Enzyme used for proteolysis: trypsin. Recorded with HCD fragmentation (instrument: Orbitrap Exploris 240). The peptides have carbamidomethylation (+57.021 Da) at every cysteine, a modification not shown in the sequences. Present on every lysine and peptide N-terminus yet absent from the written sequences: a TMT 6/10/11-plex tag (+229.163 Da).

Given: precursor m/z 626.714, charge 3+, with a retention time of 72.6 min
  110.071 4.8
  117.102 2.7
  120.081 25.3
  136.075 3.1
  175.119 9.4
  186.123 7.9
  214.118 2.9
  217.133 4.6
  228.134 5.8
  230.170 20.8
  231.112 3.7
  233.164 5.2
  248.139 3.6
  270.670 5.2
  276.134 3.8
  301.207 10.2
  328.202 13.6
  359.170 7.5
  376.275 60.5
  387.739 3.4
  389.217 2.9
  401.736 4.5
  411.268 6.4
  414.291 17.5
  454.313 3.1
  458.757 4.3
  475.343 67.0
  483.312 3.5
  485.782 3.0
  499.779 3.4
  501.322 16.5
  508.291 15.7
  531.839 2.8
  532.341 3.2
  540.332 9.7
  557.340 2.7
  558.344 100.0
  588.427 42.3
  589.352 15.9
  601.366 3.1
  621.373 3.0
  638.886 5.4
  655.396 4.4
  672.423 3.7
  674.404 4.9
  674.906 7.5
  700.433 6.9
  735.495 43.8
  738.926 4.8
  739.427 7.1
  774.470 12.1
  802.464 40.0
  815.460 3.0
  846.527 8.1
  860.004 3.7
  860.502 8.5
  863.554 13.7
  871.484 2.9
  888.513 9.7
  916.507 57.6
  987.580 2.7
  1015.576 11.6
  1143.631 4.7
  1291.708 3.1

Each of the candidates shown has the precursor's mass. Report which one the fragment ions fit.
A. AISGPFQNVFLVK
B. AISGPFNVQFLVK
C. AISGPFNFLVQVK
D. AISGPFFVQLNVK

Answer: B, AISGPFNVQFLVK.

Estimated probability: 99%
Annotation: 120.081 (F immonium), 186.123 (int. NV-CO), 214.118 (int. NV), 228.134 (int. VQ), 230.170 (cleaved tag), 248.139 (int. QF-CO), 276.134 (int. QF), 301.207 (b1), 359.170 (int. PFN), 376.275 (y1), 389.217 (int. QFL), 414.291 (b2), 475.343 (y2), 483.312 (b3-H2O), 501.322 (b3), 540.332 (b4-H2O), 558.344 (b4), 588.427 (y3), 655.396 (b5), 735.495 (y4), 774.470 (a6), 802.464 (b6), 846.527 (y5-NH3), 863.554 (y5), 888.513 (a7), 916.507 (b7), 987.580 (a8), 1015.576 (b8), 1143.631 (b9)